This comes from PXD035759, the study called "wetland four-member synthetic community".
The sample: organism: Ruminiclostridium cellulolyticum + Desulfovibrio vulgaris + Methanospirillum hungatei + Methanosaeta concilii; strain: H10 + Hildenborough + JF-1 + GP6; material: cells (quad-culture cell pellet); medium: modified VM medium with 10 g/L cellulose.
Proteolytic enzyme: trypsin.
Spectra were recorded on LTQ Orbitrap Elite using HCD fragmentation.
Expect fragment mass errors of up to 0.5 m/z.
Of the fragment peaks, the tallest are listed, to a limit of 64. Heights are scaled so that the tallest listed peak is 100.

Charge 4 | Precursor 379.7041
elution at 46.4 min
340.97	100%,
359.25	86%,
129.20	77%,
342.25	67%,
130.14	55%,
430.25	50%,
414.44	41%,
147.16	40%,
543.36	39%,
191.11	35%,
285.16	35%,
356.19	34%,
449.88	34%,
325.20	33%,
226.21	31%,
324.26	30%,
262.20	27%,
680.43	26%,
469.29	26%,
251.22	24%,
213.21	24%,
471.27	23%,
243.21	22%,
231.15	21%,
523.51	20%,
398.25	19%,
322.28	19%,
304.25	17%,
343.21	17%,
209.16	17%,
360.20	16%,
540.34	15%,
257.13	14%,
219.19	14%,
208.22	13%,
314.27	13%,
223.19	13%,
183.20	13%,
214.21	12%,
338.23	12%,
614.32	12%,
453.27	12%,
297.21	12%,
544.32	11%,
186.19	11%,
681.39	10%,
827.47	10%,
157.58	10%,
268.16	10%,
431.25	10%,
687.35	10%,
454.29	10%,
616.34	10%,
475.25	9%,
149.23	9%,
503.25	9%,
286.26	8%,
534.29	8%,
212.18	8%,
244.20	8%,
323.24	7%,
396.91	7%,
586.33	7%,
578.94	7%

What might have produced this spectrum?
1. KNVEFAFHLAPDK (confidence 99%)

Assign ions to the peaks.
129.20 y(1)-H2O; 147.16 y(1); 226.21 b(2)-NH3; 243.21 b(2); 262.20 y(2); 314.27 a(3); 324.26 b(3)-H2O; 325.20 b(3)-NH3 or b(8)+++; 340.97 y(6)++; 342.25 b(3); 359.25 y(3); 360.20 y(3) isotope; 414.44 y(7)++; 430.25 y(4); 431.25 y(4) isotope; 449.88 y(8)++; 453.27 b(4)-H2O; 471.27 b(4); 523.51 y(9)++; 543.36 y(5); 544.32 y(5) isotope; 578.94 y(10)-H2O++; 680.43 y(6); 681.39 y(6) isotope; 827.47 y(7)